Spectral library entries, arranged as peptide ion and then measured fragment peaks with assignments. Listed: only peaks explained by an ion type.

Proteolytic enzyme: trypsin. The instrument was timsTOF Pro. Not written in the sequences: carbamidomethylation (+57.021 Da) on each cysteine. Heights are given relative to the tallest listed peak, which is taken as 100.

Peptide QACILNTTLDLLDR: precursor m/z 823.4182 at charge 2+
mz:403.226 int:38 (y(3))
mz:456.184 int:49 (b(4)-NH3)
mz:473.209 int:58 (b(4))
mz:516.315 int:25 (y(4))
mz:586.298 int:40 (b(5))
mz:631.331 int:47 (y(5))
mz:715.368 int:37 (y(12)-NH3^2+)
mz:744.413 int:45 (y(6))
mz:784.343 int:66 (b(7)-NH3)
mz:814.417 int:85 (parent-H2O^2+)
mz:814.925 int:100 (parent-NH3^2+)
mz:845.459 int:56 (y(7))
mz:946.511 int:64 (y(8))
mz:1060.566 int:85 (y(9))
mz:1173.635 int:58 (y(10))
mz:1286.695 int:30 (y(11))
Conf.: secure

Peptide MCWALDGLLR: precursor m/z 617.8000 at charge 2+
mz:458.300 int:35 (y(4))
mz:478.151 int:13 (b(3))
mz:543.269 int:5 (y(9)-H2O^2+)
mz:549.186 int:5 (b(4))
mz:552.282 int:13 (y(9)^2+)
mz:573.331 int:30 (y(5))
mz:686.410 int:28 (y(6))
mz:757.445 int:100 (y(7))
mz:943.526 int:80 (y(8))
Conf.: secure

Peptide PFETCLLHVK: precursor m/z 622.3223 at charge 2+
mz:374.175 int:35 (b(3))
mz:383.235 int:100 (y(3))
mz:463.301 int:31 (int LLHV)
mz:496.323 int:40 (y(4))
mz:499.735 int:81 (b(8)^2+)
mz:861.409 int:64 (b(7))
mz:870.491 int:32 (y(7))
mz:999.526 int:83 (y(8))
mz:1000.530 int:85 (y(8) 13C)
Conf.: secure

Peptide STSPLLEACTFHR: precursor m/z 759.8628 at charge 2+
mz:258.104 int:14 (b(3)-H2O)
mz:373.170 int:11 (b(4))
mz:468.238 int:11 (b(5)-H2O)
mz:486.246 int:11 (b(5))
mz:517.246 int:24 (y(8)^2+)
mz:560.294 int:17 (y(4))
mz:622.309 int:87 (y(10)^2+)
mz:622.810 int:100 (y(10)^2+ 13C)
mz:710.360 int:18 (b(7)-H2O)
mz:720.326 int:36 (y(5))
mz:791.354 int:57 (y(6))
mz:920.397 int:76 (y(7))
mz:1033.501 int:25 (y(8))
mz:1146.560 int:16 (y(9))
mz:1243.610 int:29 (y(10))
Conf.: secure